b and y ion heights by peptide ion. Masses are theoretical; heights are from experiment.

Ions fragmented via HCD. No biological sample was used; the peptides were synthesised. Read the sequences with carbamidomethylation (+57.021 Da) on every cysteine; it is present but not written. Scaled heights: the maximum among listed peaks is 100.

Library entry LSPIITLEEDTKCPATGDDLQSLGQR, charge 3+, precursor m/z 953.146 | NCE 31
175.119 37 y1
201.123 24 b2
298.176 37 b3
360.199 31 y3
411.260 57 b4
560.315 33 y5
679.339 18 y13^2+
688.374 15 y6
750.884 17 b13^2+
801.458 34 y7
873.926 32 y16^2+
1060.482 25 y19^2+
1088.533 48 y10
1111.588 18 b10
1167.547 39 y21^2+
1189.581 50 y11
1357.671 100 y13
1517.701 35 y14

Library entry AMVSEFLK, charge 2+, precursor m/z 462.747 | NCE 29
147.113 5 y1
203.085 37 b2
260.197 8 y2
302.153 2 b3
361.708 3 y6^2+
407.265 9 y3
427.228 2 y7^2+
536.308 5 y4
623.340 54 y5
722.408 100 y6
853.449 7 y7

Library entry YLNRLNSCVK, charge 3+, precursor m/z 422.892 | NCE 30
136.075 100 imm Y
147.113 15 y1
246.181 6 y2
274.153 1 b4^2+
277.155 3 b2
406.212 2 y3
438.740 3 y7^2+
493.244 5 y4
495.761 81 y8^2+
547.299 2 b4
552.303 84 y9^2+
607.287 4 y5
720.371 4 y6

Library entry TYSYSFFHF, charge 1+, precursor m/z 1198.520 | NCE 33
265.118 13 b2
303.145 100 y2
352.150 12 b3
450.214 29 y3
597.282 12 y4
602.246 5 b5
684.314 13 y5
749.314 7 b6
847.377 6 y6
934.409 9 y7
1033.441 14 b8

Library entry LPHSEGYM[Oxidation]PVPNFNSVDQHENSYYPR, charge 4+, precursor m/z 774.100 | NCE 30
175.119 4 y1
211.144 1 b2
272.172 11 y2
348.203 1 b3
392.685 1 b7^2+
435.235 7 y3
466.203 21 b8^2+
514.729 3 b9^2+
564.263 5 b10^2+
564.278 5 b5
598.298 2 y4
621.299 2 b6
654.784 2 y10^2+
656.294 10 y16^3+
685.330 5 y5
747.834 2 y12^2+
784.362 23 b7
799.373 10 y6
800.367 2 b14^2+
804.856 5 y13^2+
878.390 11 y14^2+
928.416 10 y7
931.398 50 b8
935.411 7 y15^2+
983.938 100 y16^2+
1065.475 10 y8
1081.998 3 y18^2+
1127.519 4 b10
1193.533 10 y9
1308.560 11 y10
1407.629 3 y11
1494.661 2 y12
1608.704 2 y13

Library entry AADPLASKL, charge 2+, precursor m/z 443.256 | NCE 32
132.102 16 y1
143.081 72 b2
258.108 37 b3
260.197 21 y2
314.705 63 y6^2+
347.229 29 y3
372.219 8 y7^2+
418.266 50 y4
468.245 4 b5
531.350 30 y5
628.403 100 y6
743.430 30 y7
814.467 4 y8